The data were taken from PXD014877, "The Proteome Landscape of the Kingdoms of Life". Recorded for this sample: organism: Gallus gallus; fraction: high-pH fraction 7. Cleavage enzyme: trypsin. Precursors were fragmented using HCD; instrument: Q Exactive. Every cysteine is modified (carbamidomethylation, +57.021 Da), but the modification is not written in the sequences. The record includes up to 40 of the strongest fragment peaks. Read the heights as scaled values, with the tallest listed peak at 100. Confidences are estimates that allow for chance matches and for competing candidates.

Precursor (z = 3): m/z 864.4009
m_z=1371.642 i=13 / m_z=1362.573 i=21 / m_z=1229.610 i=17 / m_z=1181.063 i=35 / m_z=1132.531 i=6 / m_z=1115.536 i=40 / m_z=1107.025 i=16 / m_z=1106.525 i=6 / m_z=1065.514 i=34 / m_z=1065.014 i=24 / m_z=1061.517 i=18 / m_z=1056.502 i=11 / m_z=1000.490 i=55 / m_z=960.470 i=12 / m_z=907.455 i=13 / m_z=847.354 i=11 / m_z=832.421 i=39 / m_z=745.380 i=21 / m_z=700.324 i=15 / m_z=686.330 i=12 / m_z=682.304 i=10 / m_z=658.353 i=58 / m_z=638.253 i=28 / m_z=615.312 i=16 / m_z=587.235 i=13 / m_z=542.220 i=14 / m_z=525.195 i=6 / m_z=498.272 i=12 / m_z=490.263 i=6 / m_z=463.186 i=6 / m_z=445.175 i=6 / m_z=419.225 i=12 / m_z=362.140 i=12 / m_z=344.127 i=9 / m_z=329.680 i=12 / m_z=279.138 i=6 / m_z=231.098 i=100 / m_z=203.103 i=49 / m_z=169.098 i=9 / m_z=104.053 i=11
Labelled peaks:
| m/z | ion |
|---|---|
| 104.053 | M immonium |
| 169.098 | internal PA |
| 203.103 | a2+ |
| 231.098 | b2+ |
| 329.680 | y7++ |
| 344.127 | b3-H2O+ |
| 362.140 | b3+ |
| 419.225 | y4+ |
| 445.175 | b4-H2O+ |
| 463.186 | b4+ |
| 490.263 | y5+ |
| 615.312 | y13++ |
| 658.353 | y7+ |
| 745.380 | y8+ |
| 832.421 | y9+ |
| 907.455 | y18++ |
| 960.470 | y10+ |
| 1000.490 | y20++ |
| 1056.502 | y21-NH3++ |
| 1061.517 | y11+ |
| 1065.014 | y21++ |
| 1065.514 | y21++ 13C |
| 1106.525 | y22-H2O++ |
| 1107.025 | y22-NH3++ |
| 1115.536 | y22++ |
| 1181.063 | y23++ |
| 1229.610 | y13+ |
| 1362.573 | b12+ |
Peptide: TEMTEGEERPTTPATQSSPAAGQSK, firm, 99%
Mods: none
Precursor mass error: -0.3 ppm
Matched intensity: 82%
Cleavages seen: 13 of 24
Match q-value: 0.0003
Source protein: histone acetyltransferase (EP300, A0A8V0YJ98)
Species: Gallus gallus
Observed mass: 2590.181 Da